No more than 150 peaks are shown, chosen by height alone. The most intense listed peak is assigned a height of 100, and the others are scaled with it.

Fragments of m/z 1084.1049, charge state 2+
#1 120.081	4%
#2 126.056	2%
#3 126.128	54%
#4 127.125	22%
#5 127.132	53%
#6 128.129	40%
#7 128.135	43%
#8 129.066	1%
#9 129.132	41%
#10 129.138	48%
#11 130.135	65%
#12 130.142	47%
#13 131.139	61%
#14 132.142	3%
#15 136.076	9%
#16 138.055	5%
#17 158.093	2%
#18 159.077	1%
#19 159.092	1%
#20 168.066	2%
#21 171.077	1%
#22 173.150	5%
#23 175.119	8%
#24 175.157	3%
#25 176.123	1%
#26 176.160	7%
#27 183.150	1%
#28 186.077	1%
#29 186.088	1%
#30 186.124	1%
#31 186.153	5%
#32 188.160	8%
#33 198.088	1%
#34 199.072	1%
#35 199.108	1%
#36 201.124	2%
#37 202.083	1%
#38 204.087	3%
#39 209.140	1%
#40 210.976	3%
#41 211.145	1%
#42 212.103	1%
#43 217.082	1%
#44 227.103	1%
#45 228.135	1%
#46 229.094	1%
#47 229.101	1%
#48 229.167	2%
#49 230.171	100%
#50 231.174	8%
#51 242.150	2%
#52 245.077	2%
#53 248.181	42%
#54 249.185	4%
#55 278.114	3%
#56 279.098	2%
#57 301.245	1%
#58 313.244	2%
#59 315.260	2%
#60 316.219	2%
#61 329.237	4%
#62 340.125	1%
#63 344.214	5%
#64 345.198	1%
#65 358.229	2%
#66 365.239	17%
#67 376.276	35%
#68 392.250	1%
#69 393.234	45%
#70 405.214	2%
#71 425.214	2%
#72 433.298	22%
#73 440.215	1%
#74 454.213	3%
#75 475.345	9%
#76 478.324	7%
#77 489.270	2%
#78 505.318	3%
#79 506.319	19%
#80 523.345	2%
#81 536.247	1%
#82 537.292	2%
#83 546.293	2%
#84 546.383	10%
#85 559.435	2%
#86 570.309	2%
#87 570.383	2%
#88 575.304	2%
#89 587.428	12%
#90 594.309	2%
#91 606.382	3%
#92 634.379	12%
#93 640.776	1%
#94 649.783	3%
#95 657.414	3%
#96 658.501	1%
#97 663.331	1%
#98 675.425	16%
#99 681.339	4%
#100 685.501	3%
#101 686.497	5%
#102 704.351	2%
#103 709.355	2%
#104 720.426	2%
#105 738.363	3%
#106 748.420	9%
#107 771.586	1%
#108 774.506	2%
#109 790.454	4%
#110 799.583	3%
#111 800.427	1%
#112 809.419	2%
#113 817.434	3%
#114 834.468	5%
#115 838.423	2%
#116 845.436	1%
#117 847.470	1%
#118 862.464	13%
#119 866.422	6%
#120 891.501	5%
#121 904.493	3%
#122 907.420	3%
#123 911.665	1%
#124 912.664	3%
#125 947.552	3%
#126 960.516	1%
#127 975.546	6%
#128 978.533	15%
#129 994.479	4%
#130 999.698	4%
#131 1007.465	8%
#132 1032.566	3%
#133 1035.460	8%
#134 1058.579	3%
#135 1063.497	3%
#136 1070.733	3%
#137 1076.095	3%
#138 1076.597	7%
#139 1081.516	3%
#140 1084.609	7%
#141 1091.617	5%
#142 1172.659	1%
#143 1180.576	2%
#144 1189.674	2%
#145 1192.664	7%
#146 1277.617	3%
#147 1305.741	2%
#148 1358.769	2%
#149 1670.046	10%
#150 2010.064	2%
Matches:
1. (tmt)-YIQNNLTISTDELGK(tmt) 99%
Theoretical neutral mass: 2166.1938 Da; Explained intensity: 73%; Bonds covered: 14 of 14; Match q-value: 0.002; Precursor neutral mass: 2166.195 Da
Peak labels: {"230.171": "intact tag", "130.135": "reporter", "131.139": "reporter", "126.128": "reporter", "127.132": "reporter", "129.138": "reporter", "130.142": "reporter", "393.234": "b1", "128.135": "reporter", "129.132": "reporter", "128.129": "reporter", "376.276": "y1", "127.125": "reporter", "433.298": "y2", "506.319": "b2", "365.239": "a1", "675.425": "y4", "978.533": "y7", "862.464": "b5", "634.379": "b3", "546.383": "y3", "748.420": "b4", "136.076": "imm Y", "231.174": "intact tag M+1", "1192.664": "y9", "1076.597": "b7", "478.324": "a2", "975.546": "b6", "891.501": "y6", "1091.617": "y8", "834.468": "a5", "790.454": "y5", "606.382": "a3", "657.414": "y4-18", "947.552": "a6", "132.142": "reporter M+1", "1058.579": "b7-18", "720.426": "a4", "1305.741": "y10", "245.077": "int(DE)", "201.124": "int(IS)", "242.150": "int(IQ)", "1189.674": "b8", "960.516": "y7-18", "229.094": "int(NN)", "1172.659": "b8-17", "217.082": "int(TD)", "228.135": "int(NL)", "199.072": "int(TD-18)", "845.436": "b5-17"}

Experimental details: Sample conditions: organism: Eulimnogammarus verrucosus; material: whole body; mixed conditions: heat shock (24.6 °C, 24 h), control 6 °C before and after exposition, pooled reference. Proteolysis: trypsin. Run on Q Exactive. The software merged each recognised isotope cluster into one peak at charge 1.